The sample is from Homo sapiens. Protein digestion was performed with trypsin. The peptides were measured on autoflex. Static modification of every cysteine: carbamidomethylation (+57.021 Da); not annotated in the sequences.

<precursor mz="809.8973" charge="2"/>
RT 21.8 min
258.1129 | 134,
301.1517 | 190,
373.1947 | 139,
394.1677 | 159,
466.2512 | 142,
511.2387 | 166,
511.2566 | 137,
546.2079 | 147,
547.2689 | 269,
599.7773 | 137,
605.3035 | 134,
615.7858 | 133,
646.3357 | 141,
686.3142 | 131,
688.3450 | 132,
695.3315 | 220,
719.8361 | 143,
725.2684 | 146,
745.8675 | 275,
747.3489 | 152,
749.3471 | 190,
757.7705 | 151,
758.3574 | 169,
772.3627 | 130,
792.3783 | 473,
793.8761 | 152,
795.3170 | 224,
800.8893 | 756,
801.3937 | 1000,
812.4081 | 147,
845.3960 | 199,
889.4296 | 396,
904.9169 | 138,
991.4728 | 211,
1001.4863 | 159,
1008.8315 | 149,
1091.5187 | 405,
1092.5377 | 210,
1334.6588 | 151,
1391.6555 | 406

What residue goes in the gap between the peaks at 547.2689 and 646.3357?
The gap amounts to 99.0668; the matching residue is valine (V) at residue mass 99.0684.

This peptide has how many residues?
Residues: 16.

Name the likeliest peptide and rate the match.
QVGSGVTTDQVQ(+0.98)AEAK
Confidence in the match: strong, 90%

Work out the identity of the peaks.
301.1517 = internal VGSG, 511.2566 = b6-NH3, 547.2689 = y5, 615.7858 = y12-NH3++, 646.3357 = y6, 745.8675 = y15++, 800.8893 = p-H2O++, 801.3937 = p-NH3++, 845.3960 = b9, 889.4296 = y8, 1091.5187 = y10, 1391.6555 = y14

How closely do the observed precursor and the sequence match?
Calculated m/z 809.8996 implies an error of -2.8 ppm.

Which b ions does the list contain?
b9.

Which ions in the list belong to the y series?
y5, y6, y8, y10, y14 and y15.